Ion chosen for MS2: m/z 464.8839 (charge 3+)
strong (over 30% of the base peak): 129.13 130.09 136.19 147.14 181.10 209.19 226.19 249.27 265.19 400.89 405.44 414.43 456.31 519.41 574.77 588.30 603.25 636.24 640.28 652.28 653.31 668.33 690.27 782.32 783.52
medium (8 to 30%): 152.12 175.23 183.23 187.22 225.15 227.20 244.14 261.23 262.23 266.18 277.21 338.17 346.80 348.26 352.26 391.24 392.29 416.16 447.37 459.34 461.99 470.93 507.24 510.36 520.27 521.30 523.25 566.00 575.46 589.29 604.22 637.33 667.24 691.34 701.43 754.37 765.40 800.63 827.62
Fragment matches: 175.23 [y1] | 338.17 [b3-H2O] | 346.80 [y9³⁺] | 352.26 [b6²⁺] | 391.24 [y3] | 414.43 [y7²⁺] | 470.93 [y8²⁺] | 519.41 [y9²⁺] | 603.25 [y5] | 604.22 [y5 13C] | 690.27 [y6] | 691.34 [y6 13C]
Best match: EPEPLHSPDSER
Certainty: very strong
Alternatives: none
Modified residues: none; Theoretical neutral mass: 1391.6317 Da; Cleavages seen: 7 of 11; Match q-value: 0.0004; Protein match: Ral GTPase-activating protein subunit alpha-1 (RALGAPA1, Q6GYQ0); Species: Homo sapiens; Residues whose order the peaks leave open: E1-E3, P8-D9, S10-E11

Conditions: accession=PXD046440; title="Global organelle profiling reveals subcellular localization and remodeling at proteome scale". The study's record names Homo sapiens and Human coronavirus OC43. The sample: strain: HEK293; material: cells. Protease for the digest: trypsin. Fragmentation by HCD; spectra measured on Orbitrap Fusion Lumos. Fragment tolerance: 0.5 m/z.